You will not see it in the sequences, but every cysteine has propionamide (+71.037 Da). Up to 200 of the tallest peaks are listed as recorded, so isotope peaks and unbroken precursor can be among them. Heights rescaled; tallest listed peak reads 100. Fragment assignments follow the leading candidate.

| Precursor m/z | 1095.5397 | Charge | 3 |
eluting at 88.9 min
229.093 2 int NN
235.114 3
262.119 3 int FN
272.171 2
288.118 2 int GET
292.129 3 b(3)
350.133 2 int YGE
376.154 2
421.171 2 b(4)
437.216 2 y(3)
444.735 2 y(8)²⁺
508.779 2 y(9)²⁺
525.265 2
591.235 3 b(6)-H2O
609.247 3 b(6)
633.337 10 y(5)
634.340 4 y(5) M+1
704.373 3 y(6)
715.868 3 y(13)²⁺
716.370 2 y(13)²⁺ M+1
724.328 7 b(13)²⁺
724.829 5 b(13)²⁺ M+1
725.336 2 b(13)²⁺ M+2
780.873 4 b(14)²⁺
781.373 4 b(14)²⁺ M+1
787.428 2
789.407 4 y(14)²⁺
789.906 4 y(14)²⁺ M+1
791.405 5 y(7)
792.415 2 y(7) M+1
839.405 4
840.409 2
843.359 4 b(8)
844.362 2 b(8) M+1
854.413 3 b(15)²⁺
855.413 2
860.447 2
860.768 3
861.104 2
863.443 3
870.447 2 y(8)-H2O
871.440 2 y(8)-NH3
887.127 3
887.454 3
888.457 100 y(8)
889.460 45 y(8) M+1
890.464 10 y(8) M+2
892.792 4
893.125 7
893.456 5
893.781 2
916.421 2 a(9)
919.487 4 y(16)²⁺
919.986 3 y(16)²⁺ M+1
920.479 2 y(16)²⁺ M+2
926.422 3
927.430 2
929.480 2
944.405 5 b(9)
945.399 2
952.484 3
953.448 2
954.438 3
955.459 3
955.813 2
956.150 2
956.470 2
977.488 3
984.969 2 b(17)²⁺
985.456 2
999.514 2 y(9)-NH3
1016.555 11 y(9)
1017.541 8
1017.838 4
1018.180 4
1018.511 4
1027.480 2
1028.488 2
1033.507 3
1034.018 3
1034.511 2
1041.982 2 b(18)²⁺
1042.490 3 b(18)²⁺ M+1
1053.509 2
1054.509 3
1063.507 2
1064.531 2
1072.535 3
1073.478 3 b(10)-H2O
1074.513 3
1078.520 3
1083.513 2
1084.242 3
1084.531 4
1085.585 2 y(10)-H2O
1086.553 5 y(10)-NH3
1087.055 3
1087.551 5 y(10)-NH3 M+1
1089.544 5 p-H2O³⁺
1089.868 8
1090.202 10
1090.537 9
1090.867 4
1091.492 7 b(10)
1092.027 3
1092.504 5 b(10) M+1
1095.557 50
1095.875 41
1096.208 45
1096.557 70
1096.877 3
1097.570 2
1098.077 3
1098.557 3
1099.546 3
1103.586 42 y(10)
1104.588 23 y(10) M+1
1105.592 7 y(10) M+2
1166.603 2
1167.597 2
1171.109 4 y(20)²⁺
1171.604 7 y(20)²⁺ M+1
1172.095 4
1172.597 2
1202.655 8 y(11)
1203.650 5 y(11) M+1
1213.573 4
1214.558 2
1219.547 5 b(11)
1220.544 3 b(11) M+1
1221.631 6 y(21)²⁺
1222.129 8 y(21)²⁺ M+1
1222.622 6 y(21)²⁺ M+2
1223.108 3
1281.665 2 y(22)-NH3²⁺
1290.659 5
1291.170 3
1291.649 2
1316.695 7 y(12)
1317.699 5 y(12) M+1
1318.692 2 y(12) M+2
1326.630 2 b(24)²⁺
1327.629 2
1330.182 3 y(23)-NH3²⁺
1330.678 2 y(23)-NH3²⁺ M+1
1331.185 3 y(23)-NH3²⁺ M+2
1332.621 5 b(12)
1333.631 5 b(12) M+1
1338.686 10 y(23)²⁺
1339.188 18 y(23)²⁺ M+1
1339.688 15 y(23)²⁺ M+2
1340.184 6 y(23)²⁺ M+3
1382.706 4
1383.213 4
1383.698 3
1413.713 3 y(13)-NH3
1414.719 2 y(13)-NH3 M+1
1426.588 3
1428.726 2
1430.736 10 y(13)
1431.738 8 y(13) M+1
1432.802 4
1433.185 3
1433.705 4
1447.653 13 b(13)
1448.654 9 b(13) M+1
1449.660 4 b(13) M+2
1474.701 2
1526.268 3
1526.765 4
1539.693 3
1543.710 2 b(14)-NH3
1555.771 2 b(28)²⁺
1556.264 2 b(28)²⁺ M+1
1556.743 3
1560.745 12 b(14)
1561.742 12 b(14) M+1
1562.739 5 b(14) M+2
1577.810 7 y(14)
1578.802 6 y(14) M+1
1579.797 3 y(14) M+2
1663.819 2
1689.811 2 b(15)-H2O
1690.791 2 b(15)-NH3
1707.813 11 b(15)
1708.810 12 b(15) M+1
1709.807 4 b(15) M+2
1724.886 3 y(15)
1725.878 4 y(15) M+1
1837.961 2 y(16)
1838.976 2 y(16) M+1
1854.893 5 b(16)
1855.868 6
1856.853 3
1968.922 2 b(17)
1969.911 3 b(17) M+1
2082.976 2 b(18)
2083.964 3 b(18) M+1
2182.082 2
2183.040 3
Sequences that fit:
  AYGETSPHTFQLDLFFNNVSKPSAPVFDR (prob. 99%)
PTMs: none; Monoisotopic mass: 3283.5938 Da; Precursor error: +1.0 ppm; Explained intensity: 58%; Bond coverage: 22 of 28; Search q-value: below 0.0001; Taxon: Homo sapiens; Order taken from the database: A1-G3, T5-S6, P7-H8, P25-V26, F27-D28

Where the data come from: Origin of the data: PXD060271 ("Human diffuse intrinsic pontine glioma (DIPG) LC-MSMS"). Sampled organism(s): Homo sapiens. Proteolysis: trypsin. The spectra come from Q Exactive HF, and fragmentation was by HCD.